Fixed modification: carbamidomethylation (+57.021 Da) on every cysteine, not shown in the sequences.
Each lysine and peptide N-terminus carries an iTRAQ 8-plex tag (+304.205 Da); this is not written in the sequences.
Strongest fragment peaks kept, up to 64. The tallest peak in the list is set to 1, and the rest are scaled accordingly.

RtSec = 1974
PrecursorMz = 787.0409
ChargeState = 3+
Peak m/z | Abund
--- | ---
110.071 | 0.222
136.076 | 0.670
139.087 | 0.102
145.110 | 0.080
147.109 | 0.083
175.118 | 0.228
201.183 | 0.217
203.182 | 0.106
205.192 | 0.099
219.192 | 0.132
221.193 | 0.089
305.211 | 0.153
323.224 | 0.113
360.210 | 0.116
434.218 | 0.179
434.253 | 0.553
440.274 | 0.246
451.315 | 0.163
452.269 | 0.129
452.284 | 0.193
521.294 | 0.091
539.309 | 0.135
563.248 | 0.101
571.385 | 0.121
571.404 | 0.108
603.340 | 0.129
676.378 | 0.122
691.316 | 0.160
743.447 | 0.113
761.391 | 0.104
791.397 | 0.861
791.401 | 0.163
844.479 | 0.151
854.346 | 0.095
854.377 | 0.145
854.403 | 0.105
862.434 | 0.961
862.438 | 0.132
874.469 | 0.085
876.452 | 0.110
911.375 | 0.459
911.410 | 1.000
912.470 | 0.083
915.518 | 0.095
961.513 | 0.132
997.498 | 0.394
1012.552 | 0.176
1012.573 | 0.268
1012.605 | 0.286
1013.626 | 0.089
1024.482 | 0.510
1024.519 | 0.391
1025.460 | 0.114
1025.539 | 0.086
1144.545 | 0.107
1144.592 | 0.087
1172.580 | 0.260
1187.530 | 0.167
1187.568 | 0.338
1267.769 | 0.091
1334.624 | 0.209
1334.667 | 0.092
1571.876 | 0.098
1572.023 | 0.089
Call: FSHDAYFYLGYQEQMR
Confidence in the match: 99%
Modifications: only the fixed ones | Formula: C102[13C]7H151N26[15N]O30S | Precursor mass error: -1.6 ppm | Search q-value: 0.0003 | Source protein: Tetratricopeptide repeat protein 38 (TTC38, A0ABI8A2Z4) | Taxon: Felis catus | Precursor neutral mass: 2358.101 Da | Order not fixed by the main ion series: Q12-E13, Q14-M15
What each peak is: {"110.071": "immonium H", "136.076": "immonium Y", "175.118": "y1", "305.211": "whole tag", "434.218": "y3", "452.284": "b1", "521.294": "b2-H2O", "539.309": "b2", "676.378": "b3", "691.316": "y5", "791.397": "b4", "854.377": "y6", "862.438": "b5", "911.410": "y7", "1024.482": "y8", "1172.580": "b7", "1187.568": "y9", "1334.624": "y10"}

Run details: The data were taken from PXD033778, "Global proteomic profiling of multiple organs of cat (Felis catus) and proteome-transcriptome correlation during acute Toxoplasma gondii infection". Organism(s): Felis catus. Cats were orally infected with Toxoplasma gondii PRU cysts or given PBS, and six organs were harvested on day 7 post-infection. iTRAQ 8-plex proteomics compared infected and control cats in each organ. Recorded for this sample: time: 7 days post-infection. Protein digestion was performed with trypsin. Data acquired on TripleTOF 5600.